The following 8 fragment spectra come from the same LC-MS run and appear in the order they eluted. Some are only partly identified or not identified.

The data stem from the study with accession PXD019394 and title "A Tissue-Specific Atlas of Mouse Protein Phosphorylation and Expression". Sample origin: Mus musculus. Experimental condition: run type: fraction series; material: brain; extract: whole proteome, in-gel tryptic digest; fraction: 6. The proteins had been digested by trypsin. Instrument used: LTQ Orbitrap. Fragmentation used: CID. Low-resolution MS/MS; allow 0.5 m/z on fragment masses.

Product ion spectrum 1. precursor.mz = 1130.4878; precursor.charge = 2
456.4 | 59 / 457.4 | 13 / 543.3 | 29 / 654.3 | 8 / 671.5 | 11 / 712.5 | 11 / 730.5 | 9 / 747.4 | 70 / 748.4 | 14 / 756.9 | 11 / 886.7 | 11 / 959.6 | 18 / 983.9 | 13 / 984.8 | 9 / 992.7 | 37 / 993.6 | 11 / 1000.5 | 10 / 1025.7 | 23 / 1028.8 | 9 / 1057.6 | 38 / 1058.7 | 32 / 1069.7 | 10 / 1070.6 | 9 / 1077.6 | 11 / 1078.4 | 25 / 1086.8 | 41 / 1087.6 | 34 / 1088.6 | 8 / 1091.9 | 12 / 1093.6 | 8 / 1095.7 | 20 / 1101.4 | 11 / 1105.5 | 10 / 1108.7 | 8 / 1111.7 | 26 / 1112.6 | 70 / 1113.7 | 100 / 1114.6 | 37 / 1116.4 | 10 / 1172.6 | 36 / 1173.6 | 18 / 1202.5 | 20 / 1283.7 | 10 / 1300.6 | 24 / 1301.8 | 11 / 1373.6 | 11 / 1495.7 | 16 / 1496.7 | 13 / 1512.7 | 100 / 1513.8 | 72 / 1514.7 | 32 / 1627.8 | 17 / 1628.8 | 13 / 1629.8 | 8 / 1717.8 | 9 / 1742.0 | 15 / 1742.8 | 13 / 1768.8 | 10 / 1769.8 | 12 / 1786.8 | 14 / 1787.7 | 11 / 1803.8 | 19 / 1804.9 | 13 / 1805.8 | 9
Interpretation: FQGNANDPDQN(+0.98)GNNTQSPPSR selected as M+1 (confidence 85%) / something unlisted (confidence 15%)
Modified residues: deamidation on N11 | Chemical formula: C90H135N31O38 | Protein: Cortactin-binding protein 2 (Cttnbp2, B9EJA2) | Organism: Mus musculus
Fragment ions:
456.4 | 59 y4 / 457.4 | 13 y4 isotope / 543.3 | 29 y5 / 654.3 | 8 y6-NH3 / 671.5 | 11 y6 / 712.5 | 11 ? / 730.5 | 9 b7-NH3 / 747.4 | 70 b7 / 748.4 | 14 b7 isotope / 756.9 | 11 y14^2+ / 886.7 | 11 y8 / 959.6 | 18 b9 / 983.9 | 13 ? / 984.8 | 9 ? / 992.7 | 37 y19^2+ / 993.6 | 11 ? / 1000.5 | 10 y9 / 1025.7 | 23 ? / 1028.8 | 9 ? / 1057.6 | 38 y10 / 1058.7 | 32 y10 isotope / 1069.7 | 10 ? / 1070.6 | 9 ? / 1077.6 | 11 ? / 1078.4 | 25 ? / 1086.8 | 41 ? / 1087.6 | 34 ? / 1088.6 | 8 ? / 1091.9 | 12 ? / 1093.6 | 8 ? / 1095.7 | 20 ? / 1101.4 | 11 ? / 1105.5 | 10 ? / 1108.7 | 8 ? / 1111.7 | 26 ? / 1112.6 | 70 ? / 1113.7 | 100 ? / 1114.6 | 37 ? / 1116.4 | 10 ? / 1172.6 | 36 y11 / 1173.6 | 18 y11 isotope / 1202.5 | 20 b11 / 1283.7 | 10 ? / 1300.6 | 24 y12 / 1301.8 | 11 y12 isotope / 1373.6 | 11 b13 / 1495.7 | 16 y14-NH3 / 1496.7 | 13 y14-NH3 isotope / 1512.7 | 100 y14 / 1513.8 | 72 y14 isotope / 1514.7 | 32 ? / 1627.8 | 17 y15 / 1628.8 | 13 y15 isotope / 1629.8 | 8 ? / 1717.8 | 9 ? / 1742.0 | 15 ? / 1742.8 | 13 ? / 1768.8 | 10 ? / 1769.8 | 12 ? / 1786.8 | 14 b17-NH3 / 1787.7 | 11 b17-NH3 isotope / 1803.8 | 19 b17 / 1804.9 | 13 b17 isotope / 1805.8 | 9 ?

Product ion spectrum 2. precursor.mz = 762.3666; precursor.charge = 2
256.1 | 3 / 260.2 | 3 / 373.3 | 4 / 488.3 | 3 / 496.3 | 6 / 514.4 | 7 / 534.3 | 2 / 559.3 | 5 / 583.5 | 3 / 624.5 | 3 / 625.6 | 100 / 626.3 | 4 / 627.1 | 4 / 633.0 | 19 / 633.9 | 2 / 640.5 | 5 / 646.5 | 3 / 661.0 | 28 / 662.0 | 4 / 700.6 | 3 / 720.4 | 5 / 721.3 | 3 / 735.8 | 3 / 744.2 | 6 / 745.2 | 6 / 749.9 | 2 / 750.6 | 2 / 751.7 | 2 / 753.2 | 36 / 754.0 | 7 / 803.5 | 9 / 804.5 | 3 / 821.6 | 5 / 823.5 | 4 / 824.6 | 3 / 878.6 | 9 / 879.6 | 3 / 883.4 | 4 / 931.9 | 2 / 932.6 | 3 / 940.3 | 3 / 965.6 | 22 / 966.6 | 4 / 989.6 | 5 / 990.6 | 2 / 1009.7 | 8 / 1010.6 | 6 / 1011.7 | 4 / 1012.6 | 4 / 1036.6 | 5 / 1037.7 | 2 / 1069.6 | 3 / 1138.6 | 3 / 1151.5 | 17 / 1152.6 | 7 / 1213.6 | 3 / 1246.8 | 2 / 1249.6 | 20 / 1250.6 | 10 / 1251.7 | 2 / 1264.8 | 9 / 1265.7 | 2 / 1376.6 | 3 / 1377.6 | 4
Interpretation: C(+57.02)VIN(+0.98)ASGPFTDSVR (confidence 99%)
Modified residues: carbamidomethylation on C1 and deamidation on N4 | Chemical formula: C64H102N18O23S | Precursor error: +6.6 ppm | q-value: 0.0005 | Protein: Glycerol-3-phosphate dehydrogenase, mitochondrial (Gpd2, Q64521) | Organism: Mus musculus
Fragment ions:
256.1 | 3 ? / 260.2 | 3 b2 / 373.3 | 4 b3 / 488.3 | 3 b4 / 496.3 | 6 ? / 514.4 | 7 ? / 534.3 | 2 ? / 559.3 | 5 ? / 583.5 | 3 ? / 624.5 | 3 ? / 625.6 | 100 ? / 626.3 | 4 ? / 627.1 | 4 ? / 633.0 | 19 y12^2+ / 633.9 | 2 ? / 640.5 | 5 ? / 646.5 | 3 b6 / 661.0 | 28 ? / 662.0 | 4 ? / 700.6 | 3 ? / 720.4 | 5 ? / 721.3 | 3 ? / 735.8 | 3 ? / 744.2 | 6 ? / 745.2 | 6 ? / 749.9 | 2 ? / 750.6 | 2 ? / 751.7 | 2 ? / 753.2 | 36 p-H2O^2+ / 754.0 | 7 ? / 803.5 | 9 y7-H2O / 804.5 | 3 ? / 821.6 | 5 y7 / 823.5 | 4 ? / 824.6 | 3 ? / 878.6 | 9 y8 / 879.6 | 3 y8 isotope / 883.4 | 4 ? / 931.9 | 2 ? / 932.6 | 3 ? / 940.3 | 3 ? / 965.6 | 22 y9 / 966.6 | 4 y9 isotope / 989.6 | 5 ? / 990.6 | 2 ? / 1009.7 | 8 ? / 1010.6 | 6 ? / 1011.7 | 4 ? / 1012.6 | 4 ? / 1036.6 | 5 y10 / 1037.7 | 2 y10 isotope / 1069.6 | 3 ? / 1138.6 | 3 ? / 1151.5 | 17 y11 / 1152.6 | 7 y11 isotope / 1213.6 | 3 ? / 1246.8 | 2 y12-H2O / 1249.6 | 20 ? / 1250.6 | 10 b12 / 1251.7 | 2 b12 isotope / 1264.8 | 9 y12 / 1265.7 | 2 y12 isotope / 1376.6 | 3 ? / 1377.6 | 4 ?

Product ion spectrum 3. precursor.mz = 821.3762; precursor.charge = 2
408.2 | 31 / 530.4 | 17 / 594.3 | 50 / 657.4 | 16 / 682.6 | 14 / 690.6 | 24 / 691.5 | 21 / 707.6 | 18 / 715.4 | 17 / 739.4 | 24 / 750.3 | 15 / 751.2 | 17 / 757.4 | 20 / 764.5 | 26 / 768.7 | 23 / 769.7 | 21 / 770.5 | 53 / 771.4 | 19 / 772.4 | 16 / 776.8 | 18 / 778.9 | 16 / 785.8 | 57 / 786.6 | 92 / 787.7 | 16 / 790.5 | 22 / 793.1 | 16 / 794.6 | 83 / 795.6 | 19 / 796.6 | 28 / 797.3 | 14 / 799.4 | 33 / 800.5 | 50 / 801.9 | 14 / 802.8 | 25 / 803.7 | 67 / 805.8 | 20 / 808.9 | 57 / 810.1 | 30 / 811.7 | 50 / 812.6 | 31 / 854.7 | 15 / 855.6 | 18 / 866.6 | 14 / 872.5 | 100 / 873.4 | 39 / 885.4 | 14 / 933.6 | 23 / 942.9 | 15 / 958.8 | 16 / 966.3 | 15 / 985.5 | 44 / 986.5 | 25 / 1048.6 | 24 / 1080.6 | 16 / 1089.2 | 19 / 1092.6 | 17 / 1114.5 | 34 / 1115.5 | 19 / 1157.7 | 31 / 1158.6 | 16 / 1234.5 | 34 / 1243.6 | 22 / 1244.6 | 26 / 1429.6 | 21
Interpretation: LVDAEELN(+0.98)YWTC(+57.02)K (confidence 99%)
Modified residues: deamidation on N8 and carbamidomethylation on C12 | Chemical formula: C73H108N16O25S | Precursor error: -0.8 ppm | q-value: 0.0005 | Protein: Long-chain-fatty-acid--CoA ligase 6 (Acsl6, Q91WC3) | Organism: Mus musculus
Fragment ions:
408.2 | 31 y3 / 530.4 | 17 ? / 594.3 | 50 y4 / 657.4 | 16 b6 / 682.6 | 14 ? / 690.6 | 24 ? / 691.5 | 21 ? / 707.6 | 18 ? / 715.4 | 17 y11^2+ / 739.4 | 24 y5-H2O / 750.3 | 15 ? / 751.2 | 17 ? / 757.4 | 20 y5 / 764.5 | 26 ? / 768.7 | 23 ? / 769.7 | 21 ? / 770.5 | 53 b7 / 771.4 | 19 b7 isotope / 772.4 | 16 ? / 776.8 | 18 ? / 778.9 | 16 ? / 785.8 | 57 ? / 786.6 | 92 ? / 787.7 | 16 ? / 790.5 | 22 ? / 793.1 | 16 ? / 794.6 | 83 ? / 795.6 | 19 ? / 796.6 | 28 ? / 797.3 | 14 ? / 799.4 | 33 ? / 800.5 | 50 ? / 801.9 | 14 ? / 802.8 | 25 ? / 803.7 | 67 ? / 805.8 | 20 ? / 808.9 | 57 ? / 810.1 | 30 ? / 811.7 | 50 ? / 812.6 | 31 ? / 854.7 | 15 ? / 855.6 | 18 ? / 866.6 | 14 ? / 872.5 | 100 y6 / 873.4 | 39 y6 isotope / 885.4 | 14 b8 / 933.6 | 23 ? / 942.9 | 15 ? / 958.8 | 16 ? / 966.3 | 15 ? / 985.5 | 44 y7 / 986.5 | 25 y7 isotope / 1048.6 | 24 b9 / 1080.6 | 16 ? / 1089.2 | 19 ? / 1092.6 | 17 ? / 1114.5 | 34 y8 / 1115.5 | 19 y8 isotope / 1157.7 | 31 ? / 1158.6 | 16 ? / 1234.5 | 34 b10 / 1243.6 | 22 y9 / 1244.6 | 26 ? / 1429.6 | 21 y11

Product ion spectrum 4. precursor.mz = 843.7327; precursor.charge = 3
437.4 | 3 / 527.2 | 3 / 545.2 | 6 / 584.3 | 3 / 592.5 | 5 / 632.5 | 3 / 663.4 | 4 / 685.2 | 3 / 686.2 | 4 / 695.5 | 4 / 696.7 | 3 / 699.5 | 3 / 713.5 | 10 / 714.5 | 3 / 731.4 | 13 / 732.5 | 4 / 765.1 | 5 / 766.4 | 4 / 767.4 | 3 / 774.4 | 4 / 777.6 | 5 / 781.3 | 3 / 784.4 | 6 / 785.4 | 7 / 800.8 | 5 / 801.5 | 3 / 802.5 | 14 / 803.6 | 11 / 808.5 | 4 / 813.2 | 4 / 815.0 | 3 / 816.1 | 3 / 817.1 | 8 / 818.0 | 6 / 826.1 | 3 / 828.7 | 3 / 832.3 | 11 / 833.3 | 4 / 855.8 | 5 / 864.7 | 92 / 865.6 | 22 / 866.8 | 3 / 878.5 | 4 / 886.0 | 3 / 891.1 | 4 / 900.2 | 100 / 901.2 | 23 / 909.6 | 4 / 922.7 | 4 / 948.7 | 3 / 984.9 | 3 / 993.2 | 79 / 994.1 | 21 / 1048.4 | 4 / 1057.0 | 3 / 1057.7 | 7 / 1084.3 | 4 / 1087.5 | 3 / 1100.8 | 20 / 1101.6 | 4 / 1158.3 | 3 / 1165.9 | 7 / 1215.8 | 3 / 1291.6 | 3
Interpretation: VTESQWAPTC(+57.02)ADVHFSYLPLAH (confidence 99%)
Modified residues: carbamidomethylation on C10 | Chemical formula: C115H165N29O34S | Precursor error: -1.3 ppm | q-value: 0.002 | Protein: Long-chain-fatty-acid--CoA ligase (Acsl6, Q8R1X1) | Organism: Mus musculus | Peptide ends: one end was not made by the enzyme
Fragment ions:
437.4 | 3 y4 / 527.2 | 3 ? / 545.2 | 6 b5 / 584.3 | 3 ? / 592.5 | 5 ? / 632.5 | 3 ? / 663.4 | 4 ? / 685.2 | 3 ? / 686.2 | 4 ? / 695.5 | 4 ? / 696.7 | 3 ? / 699.5 | 3 ? / 713.5 | 10 y6 / 714.5 | 3 y6 isotope / 731.4 | 13 b6 / 732.5 | 4 b6 isotope / 765.1 | 5 ? / 766.4 | 4 ? / 767.4 | 3 ? / 774.4 | 4 ? / 777.6 | 5 ? / 781.3 | 3 ? / 784.4 | 6 ? / 785.4 | 7 b7-NH3 / 800.8 | 5 ? / 801.5 | 3 ? / 802.5 | 14 b7 / 803.6 | 11 ? / 808.5 | 4 ? / 813.2 | 4 ? / 815.0 | 3 ? / 816.1 | 3 ? / 817.1 | 8 ? / 818.0 | 6 ? / 826.1 | 3 ? / 828.7 | 3 ? / 832.3 | 11 ? / 833.3 | 4 ? / 855.8 | 5 ? / 864.7 | 92 y15^2+ / 865.6 | 22 ? / 866.8 | 3 ? / 878.5 | 4 ? / 886.0 | 3 ? / 891.1 | 4 ? / 900.2 | 100 y16^2+ / 901.2 | 23 ? / 909.6 | 4 ? / 922.7 | 4 ? / 948.7 | 3 ? / 984.9 | 3 ? / 993.2 | 79 y17^2+ / 994.1 | 21 ? / 1048.4 | 4 ? / 1057.0 | 3 ? / 1057.7 | 7 ? / 1084.3 | 4 ? / 1087.5 | 3 ? / 1100.8 | 20 y19^2+ / 1101.6 | 4 ? / 1158.3 | 3 ? / 1165.9 | 7 ? / 1215.8 | 3 y21^2+ / 1291.6 | 3 ?

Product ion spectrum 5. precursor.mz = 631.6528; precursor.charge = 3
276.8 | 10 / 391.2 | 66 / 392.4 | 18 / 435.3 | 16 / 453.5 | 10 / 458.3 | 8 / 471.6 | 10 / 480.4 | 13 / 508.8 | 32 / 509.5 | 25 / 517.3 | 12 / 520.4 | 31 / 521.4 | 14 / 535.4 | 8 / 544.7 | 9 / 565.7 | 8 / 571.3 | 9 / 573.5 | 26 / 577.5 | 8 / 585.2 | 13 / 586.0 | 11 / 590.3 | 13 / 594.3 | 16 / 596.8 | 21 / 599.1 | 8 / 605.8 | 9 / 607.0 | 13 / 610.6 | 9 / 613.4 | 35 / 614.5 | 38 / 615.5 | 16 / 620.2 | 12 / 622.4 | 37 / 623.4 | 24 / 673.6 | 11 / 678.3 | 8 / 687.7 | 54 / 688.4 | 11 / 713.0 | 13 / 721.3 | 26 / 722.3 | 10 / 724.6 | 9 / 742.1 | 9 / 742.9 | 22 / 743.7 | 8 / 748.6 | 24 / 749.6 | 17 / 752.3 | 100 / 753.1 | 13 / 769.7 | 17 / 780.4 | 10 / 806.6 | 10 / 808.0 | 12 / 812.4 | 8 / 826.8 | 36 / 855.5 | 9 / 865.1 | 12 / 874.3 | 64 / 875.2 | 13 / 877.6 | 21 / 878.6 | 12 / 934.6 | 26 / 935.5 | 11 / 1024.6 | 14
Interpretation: KIPNPD(+57.02)FFEDLEPFK (confidence 65%) / something unlisted (confidence 35%)
Fragment ions:
276.8 | 10 ? / 391.2 | 66 y3 / 392.4 | 18 y3 isotope / 435.3 | 16 b7^2+ or b4-H2O / 453.5 | 10 b4 / 458.3 | 8 ? / 471.6 | 10 ? / 480.4 | 13 ? / 508.8 | 32 b8^2+ / 509.5 | 25 ? / 517.3 | 12 ? / 520.4 | 31 y4 / 521.4 | 14 y4 isotope / 535.4 | 8 ? / 544.7 | 9 ? / 565.7 | 8 ? / 571.3 | 9 ? / 573.5 | 26 b9^2+ / 577.5 | 8 ? / 585.2 | 13 ? / 586.0 | 11 ? / 590.3 | 13 ? / 594.3 | 16 ? / 596.8 | 21 ? / 599.1 | 8 ? / 605.8 | 9 ? / 607.0 | 13 ? / 610.6 | 9 ? / 613.4 | 35 ? / 614.5 | 38 ? / 615.5 | 16 ? / 620.2 | 12 ? / 622.4 | 37 ? / 623.4 | 24 ? / 673.6 | 11 ? / 678.3 | 8 ? / 687.7 | 54 b11^2+ / 688.4 | 11 ? / 713.0 | 13 ? / 721.3 | 26 ? / 722.3 | 10 ? / 724.6 | 9 ? / 742.1 | 9 ? / 742.9 | 22 ? / 743.7 | 8 ? / 748.6 | 24 y6 / 749.6 | 17 ? / 752.3 | 100 b12^2+ / 753.1 | 13 ? / 769.7 | 17 ? / 780.4 | 10 ? / 806.6 | 10 ? / 808.0 | 12 ? / 812.4 | 8 ? / 826.8 | 36 y13^2+ / 855.5 | 9 ? / 865.1 | 12 ? / 874.3 | 64 b14^2+ / 875.2 | 13 ? / 877.6 | 21 y7 / 878.6 | 12 y7 isotope / 934.6 | 26 ? / 935.5 | 11 ? / 1024.6 | 14 y8

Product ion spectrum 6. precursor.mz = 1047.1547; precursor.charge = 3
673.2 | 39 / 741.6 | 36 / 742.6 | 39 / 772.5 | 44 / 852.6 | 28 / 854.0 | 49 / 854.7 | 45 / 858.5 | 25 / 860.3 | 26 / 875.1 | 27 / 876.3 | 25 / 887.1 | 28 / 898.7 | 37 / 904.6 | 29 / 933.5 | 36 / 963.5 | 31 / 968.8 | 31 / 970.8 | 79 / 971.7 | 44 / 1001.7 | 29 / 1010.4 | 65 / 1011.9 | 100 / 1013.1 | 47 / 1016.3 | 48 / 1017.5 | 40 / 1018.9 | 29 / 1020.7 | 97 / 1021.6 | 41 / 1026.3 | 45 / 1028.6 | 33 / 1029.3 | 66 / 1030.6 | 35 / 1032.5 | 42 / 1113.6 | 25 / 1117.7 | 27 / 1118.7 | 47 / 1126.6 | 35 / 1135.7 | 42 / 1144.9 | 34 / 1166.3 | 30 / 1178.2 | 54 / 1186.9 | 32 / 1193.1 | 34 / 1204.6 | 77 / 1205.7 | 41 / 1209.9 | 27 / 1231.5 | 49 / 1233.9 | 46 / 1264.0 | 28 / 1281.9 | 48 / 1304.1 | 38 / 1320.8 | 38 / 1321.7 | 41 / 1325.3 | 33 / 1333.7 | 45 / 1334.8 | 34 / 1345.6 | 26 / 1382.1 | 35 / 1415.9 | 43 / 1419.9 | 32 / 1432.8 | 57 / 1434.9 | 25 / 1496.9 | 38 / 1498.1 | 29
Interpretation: AYAANSHQEQMLAQ(+0.98)YVESFTQGSIEAHK (confidence 40%) / AYAANSHQEQ(+0.98)MLAQYVESFTQGSIEAHK (confidence 15%) / AYAANSHQ(+0.98)EQMLAQYVESFTQGSIEAHK (confidence 15%) / AYAAN(+0.98)SHQEQMLAQYVESFTQGSIEAHK (confidence 10%) / something unlisted (confidence 20%)
Fragment ions under the best match:
673.2 | 39 ? / 741.6 | 36 y7 / 742.6 | 39 ? / 772.5 | 44 ? / 852.6 | 28 y8-NH3 / 854.0 | 49 ? / 854.7 | 45 b15^2+ / 858.5 | 25 ? / 860.3 | 26 ? / 875.1 | 27 ? / 876.3 | 25 ? / 887.1 | 28 ? / 898.7 | 37 y16^2+ / 904.6 | 29 ? / 933.5 | 36 ? / 963.5 | 31 ? / 968.8 | 31 b17^2+ / 970.8 | 79 y9 / 971.7 | 44 y9 isotope / 1001.7 | 29 ? / 1010.4 | 65 ? / 1011.9 | 100 ? / 1013.1 | 47 ? / 1016.3 | 48 ? / 1017.5 | 40 ? / 1018.9 | 29 ? / 1020.7 | 97 y18^2+ / 1021.6 | 41 ? / 1026.3 | 45 ? / 1028.6 | 33 ? / 1029.3 | 66 ? / 1030.6 | 35 ? / 1032.5 | 42 ? / 1113.6 | 25 ? / 1117.7 | 27 y10 / 1118.7 | 47 ? / 1126.6 | 35 ? / 1135.7 | 42 ? / 1144.9 | 34 ? / 1166.3 | 30 ? / 1178.2 | 54 ? / 1186.9 | 32 ? / 1193.1 | 34 ? / 1204.6 | 77 y11 / 1205.7 | 41 y11 isotope / 1209.9 | 27 ? / 1231.5 | 49 b11 / 1233.9 | 46 ? / 1264.0 | 28 ? / 1281.9 | 48 y22^2+ / 1304.1 | 38 ? / 1320.8 | 38 ? / 1321.7 | 41 ? / 1325.3 | 33 y23^2+ / 1333.7 | 45 y12 / 1334.8 | 34 y12 isotope / 1345.6 | 26 ? / 1382.1 | 35 y24^2+ / 1415.9 | 43 b13 / 1419.9 | 32 ? / 1432.8 | 57 y13 / 1434.9 | 25 ? / 1496.9 | 38 ? / 1498.1 | 29 ?

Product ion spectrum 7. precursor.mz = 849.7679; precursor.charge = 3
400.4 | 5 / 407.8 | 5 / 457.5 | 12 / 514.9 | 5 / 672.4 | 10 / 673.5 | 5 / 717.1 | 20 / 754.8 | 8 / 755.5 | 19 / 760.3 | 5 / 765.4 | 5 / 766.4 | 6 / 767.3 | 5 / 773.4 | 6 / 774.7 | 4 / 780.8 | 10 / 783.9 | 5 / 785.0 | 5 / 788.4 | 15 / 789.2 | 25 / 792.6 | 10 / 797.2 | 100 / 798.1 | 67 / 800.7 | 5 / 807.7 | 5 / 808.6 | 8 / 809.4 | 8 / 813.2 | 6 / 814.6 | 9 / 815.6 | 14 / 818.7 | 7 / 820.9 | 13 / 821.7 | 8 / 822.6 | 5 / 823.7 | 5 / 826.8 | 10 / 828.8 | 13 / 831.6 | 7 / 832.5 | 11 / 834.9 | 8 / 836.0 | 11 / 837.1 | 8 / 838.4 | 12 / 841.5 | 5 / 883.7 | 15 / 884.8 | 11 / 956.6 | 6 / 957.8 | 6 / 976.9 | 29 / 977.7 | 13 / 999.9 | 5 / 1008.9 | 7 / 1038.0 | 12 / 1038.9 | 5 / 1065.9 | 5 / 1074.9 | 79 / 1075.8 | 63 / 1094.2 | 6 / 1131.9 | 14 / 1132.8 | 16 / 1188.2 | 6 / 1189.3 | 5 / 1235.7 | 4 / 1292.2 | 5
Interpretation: ATLNPVWNETFVFN(+0.98)LKPGDVER (confidence 80%) / ATLNPVWN(+0.98)ETFVFNLKPGDVER (confidence 5%) / something unlisted (confidence 15%)
Protein: Protein kinase C gamma type (Prkcg, P63318) | Organism: Mus musculus
Fragment ions under the best match:
400.4 | 5 b4 / 407.8 | 5 ? / 457.5 | 12 y8^2+ / 514.9 | 5 y9^2+ / 672.4 | 10 y6 / 673.5 | 5 y6 isotope / 717.1 | 20 y18^3+ / 754.8 | 8 y19^3+ / 755.5 | 19 ? / 760.3 | 5 ? / 765.4 | 5 b7-NH3 / 766.4 | 6 ? / 767.3 | 5 ? / 773.4 | 6 ? / 774.7 | 4 ? / 780.8 | 10 ? / 783.9 | 5 ? / 785.0 | 5 ? / 788.4 | 15 ? / 789.2 | 25 ? / 792.6 | 10 y20^3+ / 797.2 | 100 ? / 798.1 | 67 ? / 800.7 | 5 ? / 807.7 | 5 ? / 808.6 | 8 ? / 809.4 | 8 ? / 813.2 | 6 ? / 814.6 | 9 ? / 815.6 | 14 ? / 818.7 | 7 ? / 820.9 | 13 ? / 821.7 | 8 ? / 822.6 | 5 ? / 823.7 | 5 ? / 826.8 | 10 y14^2+ / 828.8 | 13 ? / 831.6 | 7 ? / 832.5 | 11 ? / 834.9 | 8 ? / 836.0 | 11 ? / 837.1 | 8 ? / 838.4 | 12 ? / 841.5 | 5 ? / 883.7 | 15 y15^2+ / 884.8 | 11 ? / 956.6 | 6 ? / 957.8 | 6 ? / 976.9 | 29 y16^2+ / 977.7 | 13 ? / 999.9 | 5 ? / 1008.9 | 7 ? / 1038.0 | 12 ? / 1038.9 | 5 ? / 1065.9 | 5 ? / 1074.9 | 79 y18^2+ / 1075.8 | 63 ? / 1094.2 | 6 ? / 1131.9 | 14 y19^2+ / 1132.8 | 16 ? / 1188.2 | 6 y20^2+ / 1189.3 | 5 ? / 1235.7 | 4 ? / 1292.2 | 5 ?

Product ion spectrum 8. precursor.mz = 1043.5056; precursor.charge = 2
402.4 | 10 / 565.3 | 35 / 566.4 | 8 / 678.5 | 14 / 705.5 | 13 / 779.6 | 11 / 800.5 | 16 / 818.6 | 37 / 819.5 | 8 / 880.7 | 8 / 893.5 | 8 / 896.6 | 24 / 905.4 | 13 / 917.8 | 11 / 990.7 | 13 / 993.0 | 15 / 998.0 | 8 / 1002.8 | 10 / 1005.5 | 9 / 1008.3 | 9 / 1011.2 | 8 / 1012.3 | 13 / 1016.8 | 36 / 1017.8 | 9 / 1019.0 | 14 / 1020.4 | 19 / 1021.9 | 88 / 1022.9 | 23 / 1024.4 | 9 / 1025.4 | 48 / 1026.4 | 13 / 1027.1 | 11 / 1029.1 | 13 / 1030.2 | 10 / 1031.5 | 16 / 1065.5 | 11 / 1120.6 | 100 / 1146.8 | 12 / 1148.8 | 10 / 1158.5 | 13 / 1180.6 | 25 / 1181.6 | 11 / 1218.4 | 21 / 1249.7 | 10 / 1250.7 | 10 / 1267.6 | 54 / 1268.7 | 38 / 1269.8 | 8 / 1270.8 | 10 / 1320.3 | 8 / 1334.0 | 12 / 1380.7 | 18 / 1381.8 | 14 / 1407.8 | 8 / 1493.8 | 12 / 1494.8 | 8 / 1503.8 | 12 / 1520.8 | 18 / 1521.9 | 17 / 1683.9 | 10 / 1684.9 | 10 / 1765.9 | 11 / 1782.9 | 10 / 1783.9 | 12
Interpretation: DFDTLLLSDDGNTLYVGAR selected as M+1 (confidence 99%)
Modified residues: none | Chemical formula: C91H141N23O33 | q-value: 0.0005 | Protein: Semaphorin-4A (Sema4a, Q62178) | Organism: Mus musculus
Fragment ions:
402.4 | 10 y4 / 565.3 | 35 y5 / 566.4 | 8 y5 isotope / 678.5 | 14 y6 / 705.5 | 13 b6 / 779.6 | 11 y7 / 800.5 | 16 b7-H2O / 818.6 | 37 b7 / 819.5 | 8 b7 isotope / 880.7 | 8 ? / 893.5 | 8 y8 / 896.6 | 24 ? / 905.4 | 13 b8 / 917.8 | 11 ? / 990.7 | 13 ? / 993.0 | 15 ? / 998.0 | 8 ? / 1002.8 | 10 ? / 1005.5 | 9 ? / 1008.3 | 9 ? / 1011.2 | 8 ? / 1012.3 | 13 ? / 1016.8 | 36 ? / 1017.8 | 9 ? / 1019.0 | 14 ? / 1020.4 | 19 b9 / 1021.9 | 88 ? / 1022.9 | 23 ? / 1024.4 | 9 ? / 1025.4 | 48 ? / 1026.4 | 13 ? / 1027.1 | 11 ? / 1029.1 | 13 ? / 1030.2 | 10 ? / 1031.5 | 16 ? / 1065.5 | 11 y10 / 1120.6 | 100 ? / 1146.8 | 12 ? / 1148.8 | 10 ? / 1158.5 | 13 ? / 1180.6 | 25 y11 / 1181.6 | 11 y11 isotope / 1218.4 | 21 ? / 1249.7 | 10 y12-H2O / 1250.7 | 10 ? / 1267.6 | 54 y12 / 1268.7 | 38 y12 isotope / 1269.8 | 8 ? / 1270.8 | 10 ? / 1320.3 | 8 ? / 1334.0 | 12 ? / 1380.7 | 18 y13 / 1381.8 | 14 y13 isotope / 1407.8 | 8 b13 / 1493.8 | 12 y14 / 1494.8 | 8 y14 isotope / 1503.8 | 12 b14-NH3 / 1520.8 | 18 b14 / 1521.9 | 17 b14 isotope / 1683.9 | 10 b15 / 1684.9 | 10 b15 isotope / 1765.9 | 11 b16-NH3 / 1782.9 | 10 b16 / 1783.9 | 12 b16 isotope